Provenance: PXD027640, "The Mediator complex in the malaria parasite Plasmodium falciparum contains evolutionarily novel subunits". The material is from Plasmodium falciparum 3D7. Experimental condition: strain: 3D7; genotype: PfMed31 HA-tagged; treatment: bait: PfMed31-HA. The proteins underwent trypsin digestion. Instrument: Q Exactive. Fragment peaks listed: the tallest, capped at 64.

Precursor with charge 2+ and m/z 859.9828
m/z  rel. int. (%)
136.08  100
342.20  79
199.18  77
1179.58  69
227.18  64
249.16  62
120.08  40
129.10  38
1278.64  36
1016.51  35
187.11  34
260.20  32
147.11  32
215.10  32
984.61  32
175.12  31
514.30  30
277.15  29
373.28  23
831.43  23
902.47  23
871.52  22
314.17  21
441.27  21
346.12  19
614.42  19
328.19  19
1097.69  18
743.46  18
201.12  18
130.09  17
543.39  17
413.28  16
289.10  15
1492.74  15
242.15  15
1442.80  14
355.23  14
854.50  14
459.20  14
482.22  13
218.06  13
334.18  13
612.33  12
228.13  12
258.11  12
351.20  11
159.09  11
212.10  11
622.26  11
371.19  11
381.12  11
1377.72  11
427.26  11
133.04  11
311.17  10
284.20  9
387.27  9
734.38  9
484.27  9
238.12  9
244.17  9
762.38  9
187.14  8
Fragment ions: 129.10 is y1-H2O, 130.09 is y1-NH3, 133.04 is immonium C(cam), 136.08 is immonium Y, 147.11 is y1, 242.15 is int. AGI, 249.16 is a2, 258.11 is int. EAG, 260.20 is y2, 277.15 is b2, 284.20 is int. GII, 334.18 is b3, 346.12 is int. GC(+57.02)Q, 355.23 is int. QLL, 371.19 is int. LQE, 373.28 is y3, 381.12 is int. YGC(+57.02), 459.20 is int. GC(+57.02)QL, 484.27 is int. LLQE, 543.39 is y5, 614.42 is y6, 622.26 is b5, 743.46 is y7, 854.50 is y8-NH3, 871.52 is y8, 984.61 is y9, 1097.69 is y10, 1442.80 is y13
Candidates:
* IYGC(+57.02)QLLQEAGIILK, probability 99%
Formula: C78H131N19O22S | Monoisotopic mass: 1717.9437 Da | Mass error: +4.3 ppm | Bond coverage: 11 of 14 | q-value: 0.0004 | Protein match: Cyclin (PF3D7_1304700, Q76NM8) | Position in protein: 30-44 | Taxon: Plasmodium falciparum | Neutral mass: 1717.951 Da